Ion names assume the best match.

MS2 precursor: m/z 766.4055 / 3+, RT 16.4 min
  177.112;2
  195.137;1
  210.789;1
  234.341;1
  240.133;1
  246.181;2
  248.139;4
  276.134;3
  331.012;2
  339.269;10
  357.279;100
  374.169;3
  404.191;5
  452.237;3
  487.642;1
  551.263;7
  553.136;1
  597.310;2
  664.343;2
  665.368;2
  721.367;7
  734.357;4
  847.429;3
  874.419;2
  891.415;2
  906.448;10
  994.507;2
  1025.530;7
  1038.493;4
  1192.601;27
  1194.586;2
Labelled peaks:
y2 +VK 246.181
y6 734.357
y7 +I 847.429
y8 +F 994.507
y10 +PT 1192.601
b2 +[Carbamidomethyl]-AF 276.134
b3 +Q 404.191
b4 +F 551.263
b5 +L 664.343
b6 +G 721.367
a2 248.139
Peptide: [Carbamidomethyl]-AFQFLGLSALPTFIC[Carbamidomethyl]NDVVK (confidence 75%) / something unlisted (confidence 25%)
Observed mass: 2296.195 Da

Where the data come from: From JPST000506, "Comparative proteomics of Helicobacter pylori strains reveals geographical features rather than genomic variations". The sample: organism: Helicobacter pylori. Protease: trypsin.